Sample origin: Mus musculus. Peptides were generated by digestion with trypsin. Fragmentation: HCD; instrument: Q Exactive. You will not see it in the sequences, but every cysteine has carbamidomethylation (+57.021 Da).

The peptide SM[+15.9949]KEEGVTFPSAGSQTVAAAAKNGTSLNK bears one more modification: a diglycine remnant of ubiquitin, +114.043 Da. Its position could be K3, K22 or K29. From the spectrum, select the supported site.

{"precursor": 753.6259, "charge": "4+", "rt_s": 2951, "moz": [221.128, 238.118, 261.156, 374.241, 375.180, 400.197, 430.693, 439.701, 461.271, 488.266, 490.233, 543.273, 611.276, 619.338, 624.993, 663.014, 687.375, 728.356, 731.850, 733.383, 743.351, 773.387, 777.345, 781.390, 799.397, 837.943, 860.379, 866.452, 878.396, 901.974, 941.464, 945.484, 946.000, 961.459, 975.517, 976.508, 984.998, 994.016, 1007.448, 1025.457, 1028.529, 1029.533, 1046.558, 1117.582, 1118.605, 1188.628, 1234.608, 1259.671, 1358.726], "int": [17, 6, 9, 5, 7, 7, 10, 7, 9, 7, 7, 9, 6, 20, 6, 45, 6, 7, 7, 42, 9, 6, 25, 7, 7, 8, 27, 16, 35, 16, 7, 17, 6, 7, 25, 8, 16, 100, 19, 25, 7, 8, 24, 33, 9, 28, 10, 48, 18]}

The position is K22, as in SM[+15.9949]KEEGVTFPSAGSQTVAAAAK[+114.0429]NGTSLNK. The evidence from y3+ at 374.241, y4+ at 461.271 and y6+ at 619.338 fits K22 and not K29. Compatible with y20+++ at 663.014, y20++ at 994.016 and y12+ at 1259.671: K22. Not compatible: K3.

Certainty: 99%
Identified fragments:
994.016 y20++
1259.671 y12+
663.014 y20+++
733.383 y7+
878.396 b8+
1117.582 y10+
1188.628 y11+
860.379 b8-H2O+
1025.457 b9+
975.517 y8+
777.345 b7+
1046.558 y9+
619.338 y6+
1007.448 b9-H2O+
1358.726 y13+
945.484 y19++
984.998 y20-H2O++
901.974 y18++
866.452 y17++
430.693 b8-H2O++
461.271 y4+
261.156 y2+
837.943 y16++
1029.533 y9-NH3+
961.459 b9-CH4SO+
488.266 y8++
439.701 b8++
1028.529 y9-H2O+
374.241 y3+